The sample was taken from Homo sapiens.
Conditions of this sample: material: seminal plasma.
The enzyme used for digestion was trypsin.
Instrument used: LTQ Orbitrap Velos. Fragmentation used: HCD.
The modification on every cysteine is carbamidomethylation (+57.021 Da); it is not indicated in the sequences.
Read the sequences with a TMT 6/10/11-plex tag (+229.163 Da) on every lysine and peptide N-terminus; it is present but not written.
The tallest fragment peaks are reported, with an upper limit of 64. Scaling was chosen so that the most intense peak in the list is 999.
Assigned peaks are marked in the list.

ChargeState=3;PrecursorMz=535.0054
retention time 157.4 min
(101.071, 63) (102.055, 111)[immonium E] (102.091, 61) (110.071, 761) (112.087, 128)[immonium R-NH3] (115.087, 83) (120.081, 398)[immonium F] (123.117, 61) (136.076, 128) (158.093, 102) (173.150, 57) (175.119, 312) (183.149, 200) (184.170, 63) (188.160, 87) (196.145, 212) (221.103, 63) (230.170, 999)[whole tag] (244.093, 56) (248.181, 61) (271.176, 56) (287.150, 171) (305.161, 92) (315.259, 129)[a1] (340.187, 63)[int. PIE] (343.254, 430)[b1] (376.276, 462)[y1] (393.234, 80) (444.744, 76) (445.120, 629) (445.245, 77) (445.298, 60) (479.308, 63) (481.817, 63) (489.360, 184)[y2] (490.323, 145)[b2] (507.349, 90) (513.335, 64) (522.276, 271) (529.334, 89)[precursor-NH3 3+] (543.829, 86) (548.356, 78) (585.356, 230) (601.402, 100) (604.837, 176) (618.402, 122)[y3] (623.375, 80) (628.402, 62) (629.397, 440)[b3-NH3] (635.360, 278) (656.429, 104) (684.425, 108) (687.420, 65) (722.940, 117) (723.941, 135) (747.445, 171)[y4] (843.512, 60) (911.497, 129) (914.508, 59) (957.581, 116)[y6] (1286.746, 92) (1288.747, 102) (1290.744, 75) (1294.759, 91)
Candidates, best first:
* LFRPIEELK [99%]
Modifications: only the fixed ones
Molecular formula: C70[13C]8H129N15[15N]2O18
Monoisotopic mass: 1601.9911 Da
Share of listed intensity explained: 38%
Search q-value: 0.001
Observed mass: 1601.994 Da